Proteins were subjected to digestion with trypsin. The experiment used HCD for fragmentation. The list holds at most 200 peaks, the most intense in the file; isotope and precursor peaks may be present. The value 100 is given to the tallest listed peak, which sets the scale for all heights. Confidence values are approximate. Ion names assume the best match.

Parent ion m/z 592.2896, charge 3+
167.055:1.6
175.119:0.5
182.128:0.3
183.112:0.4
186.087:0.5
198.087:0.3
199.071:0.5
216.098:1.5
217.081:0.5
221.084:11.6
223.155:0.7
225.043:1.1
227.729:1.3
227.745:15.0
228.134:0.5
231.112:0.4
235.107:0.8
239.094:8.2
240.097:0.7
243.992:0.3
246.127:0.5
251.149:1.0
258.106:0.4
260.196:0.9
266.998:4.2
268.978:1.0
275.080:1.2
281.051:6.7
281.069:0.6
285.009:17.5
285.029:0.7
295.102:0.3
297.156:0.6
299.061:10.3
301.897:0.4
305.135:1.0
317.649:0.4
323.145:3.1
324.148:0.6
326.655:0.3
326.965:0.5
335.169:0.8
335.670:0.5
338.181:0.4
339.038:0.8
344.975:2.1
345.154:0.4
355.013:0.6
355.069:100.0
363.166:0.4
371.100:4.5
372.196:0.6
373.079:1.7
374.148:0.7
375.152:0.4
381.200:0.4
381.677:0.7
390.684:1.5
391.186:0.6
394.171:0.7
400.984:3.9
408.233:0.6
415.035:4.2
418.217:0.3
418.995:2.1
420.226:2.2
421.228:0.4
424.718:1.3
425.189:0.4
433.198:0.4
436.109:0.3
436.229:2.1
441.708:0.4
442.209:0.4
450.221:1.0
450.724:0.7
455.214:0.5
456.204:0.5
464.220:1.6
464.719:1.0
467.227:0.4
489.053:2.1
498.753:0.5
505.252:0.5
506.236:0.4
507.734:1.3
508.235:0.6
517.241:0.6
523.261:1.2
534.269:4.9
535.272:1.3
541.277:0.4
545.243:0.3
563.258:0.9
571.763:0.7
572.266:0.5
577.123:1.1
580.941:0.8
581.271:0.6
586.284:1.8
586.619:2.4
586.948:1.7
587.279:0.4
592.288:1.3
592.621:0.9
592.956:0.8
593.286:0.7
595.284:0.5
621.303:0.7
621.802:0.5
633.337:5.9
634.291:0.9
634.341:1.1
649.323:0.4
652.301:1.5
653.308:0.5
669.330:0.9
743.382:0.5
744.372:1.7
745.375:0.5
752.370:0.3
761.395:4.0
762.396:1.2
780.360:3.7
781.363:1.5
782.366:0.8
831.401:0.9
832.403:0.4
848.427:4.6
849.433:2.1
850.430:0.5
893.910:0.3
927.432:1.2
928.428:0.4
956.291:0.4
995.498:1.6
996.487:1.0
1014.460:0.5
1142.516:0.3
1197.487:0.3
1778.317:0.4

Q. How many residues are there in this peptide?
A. 15 amino acid residues.

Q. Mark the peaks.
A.
mz,ion
633.337,y5
534.269,y4
848.427,y7
761.395,y6
780.360,b7
323.145,b3
586.619,parent-H2O+++ iso1
420.226,y3
436.229,b4
849.433,y7 iso1
586.284,parent-H2O+++
586.948,parent-H2O+++ iso2
744.372,y6-NH3
464.220,b8++
995.498,y8
652.301,b6
390.684,b7++
781.363,b7 iso1
507.734,b9++
535.272,y4 iso1
424.718,y7++
592.288,parent+++
927.432,b8
762.396,y6 iso1
523.261,b5
634.341,y5 iso1
464.719,b8++ iso1
305.135,b3-H2O
634.291,b6-H2O
831.401,y7-NH3
260.196,y2
592.621,parent+++ iso1
592.956,parent+++ iso2
782.366,b7 iso2
621.303,b11++
571.763,b10++
593.286,parent+++ iso3
381.677,b7-H2O++
508.235,b9++ iso1
517.241,y4-NH3
408.233,a4
324.148,b3 iso1
391.186,b7++ iso1
186.087,b2
850.430,y7 iso2
653.308,b6 iso1
621.802,b11++ iso1
505.252,b5-H2O
455.214,b8-H2O++
1014.460,b9
745.375,y6-NH3 iso1
572.266,b10++ iso1
587.279,parent-H2O+++ iso3
317.649,b6-H2O++
928.428,b8 iso1
421.228,y3 iso1
381.200,y6++
506.236,b5-NH3
832.403,y7-NH3 iso1
1142.516,b10
752.370,a7
418.217,b4-H2O
326.655,b6++

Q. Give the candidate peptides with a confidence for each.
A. GQHLSEQFSQVNC[Carbamidomethyl]LK
Assignment confidence: 0.99